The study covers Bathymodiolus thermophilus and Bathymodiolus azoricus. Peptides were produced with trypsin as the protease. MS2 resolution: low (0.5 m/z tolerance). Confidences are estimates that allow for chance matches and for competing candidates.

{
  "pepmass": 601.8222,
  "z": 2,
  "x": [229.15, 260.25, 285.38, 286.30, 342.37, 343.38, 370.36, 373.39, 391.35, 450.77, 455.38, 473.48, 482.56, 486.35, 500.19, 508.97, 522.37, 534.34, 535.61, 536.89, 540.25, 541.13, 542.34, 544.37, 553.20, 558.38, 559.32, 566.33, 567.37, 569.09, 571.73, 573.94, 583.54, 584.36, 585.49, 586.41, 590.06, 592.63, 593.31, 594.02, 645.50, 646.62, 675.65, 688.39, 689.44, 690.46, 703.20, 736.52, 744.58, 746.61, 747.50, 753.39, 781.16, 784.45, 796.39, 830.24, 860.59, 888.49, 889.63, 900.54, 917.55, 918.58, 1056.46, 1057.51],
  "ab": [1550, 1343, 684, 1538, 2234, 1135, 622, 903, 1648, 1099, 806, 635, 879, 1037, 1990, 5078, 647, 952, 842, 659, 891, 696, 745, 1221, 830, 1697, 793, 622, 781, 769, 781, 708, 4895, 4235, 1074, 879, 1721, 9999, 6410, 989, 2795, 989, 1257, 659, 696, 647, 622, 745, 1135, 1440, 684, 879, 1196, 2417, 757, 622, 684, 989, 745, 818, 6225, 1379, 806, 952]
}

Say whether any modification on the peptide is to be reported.
No.

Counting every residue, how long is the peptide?
Peptide length = 12 residues.

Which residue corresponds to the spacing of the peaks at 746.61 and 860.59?
Taking the difference yields 113.98, in agreement with asparagine (N), residue mass 114.04.

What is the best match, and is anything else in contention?
DAVGNTSNAIIK
Probability correct: 99%

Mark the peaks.
precursor-H2O^2 = 592.63, y9 = 917.55, y10^2 = 508.97, y6 or b7 = 645.50, y5 or b6 = 558.38, b3 = 286.30, y7 = 746.61, y9 iso1 = 918.58, y2 = 260.25, y11^2 = 544.37, y3 = 373.39, y9-NH3 = 900.54, b11 = 1056.46, y7 iso1 = 747.50, y8 = 860.59

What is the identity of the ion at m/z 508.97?
Ion y10^2 is the peak at m/z 508.97: the last 10 residues (VGNTSNAIIK), charge 2+.